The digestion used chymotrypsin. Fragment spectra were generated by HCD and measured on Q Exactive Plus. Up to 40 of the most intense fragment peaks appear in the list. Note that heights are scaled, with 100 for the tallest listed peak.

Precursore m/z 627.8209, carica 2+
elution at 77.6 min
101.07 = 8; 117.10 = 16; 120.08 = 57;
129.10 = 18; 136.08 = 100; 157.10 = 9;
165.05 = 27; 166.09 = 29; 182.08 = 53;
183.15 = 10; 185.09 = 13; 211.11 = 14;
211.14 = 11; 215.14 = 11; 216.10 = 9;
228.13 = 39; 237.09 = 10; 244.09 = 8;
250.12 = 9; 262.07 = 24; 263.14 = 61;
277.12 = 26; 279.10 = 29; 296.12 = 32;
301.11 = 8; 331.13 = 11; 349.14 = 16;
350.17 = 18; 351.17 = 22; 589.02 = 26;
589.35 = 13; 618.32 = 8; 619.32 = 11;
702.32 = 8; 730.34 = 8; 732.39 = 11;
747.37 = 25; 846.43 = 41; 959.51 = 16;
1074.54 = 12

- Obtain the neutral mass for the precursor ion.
  Neutral mass = 2 × (m/z − 1.00728) = 1253.627 Da.

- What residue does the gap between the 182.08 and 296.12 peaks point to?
  Peak-to-peak difference 114.04; matches asparagine (N), residue mass 114.04.

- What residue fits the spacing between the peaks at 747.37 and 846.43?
  Difference 99.06, in line with valine (V) (residue mass 99.07).

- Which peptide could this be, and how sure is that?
  VQDKFEVLNY
Reliability: 99%
Alternative assignments: none found

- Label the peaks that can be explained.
  101.07 [Q immonium], 120.08 [F immonium], 136.08 [Y immonium], 182.08 [y1], 211.11 [b2-NH3], 216.10 [internal QD-CO], 228.13 [b2], 244.09 [internal QD], 277.12 [internal FE], 279.10 [y2-NH3], 296.12 [y2], 618.32 [b5], 730.34 [b6-NH3], 747.37 [b6], 846.43 [b7], 959.51 [b8]

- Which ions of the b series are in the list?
  b2, b5, b6, b7 and b8.

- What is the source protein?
  NADH dehydrogenase [ubiquinone] 1 alpha subcomplex subunit 10, mitochondrial (NDUFA10, O95299), residues 298 to 307.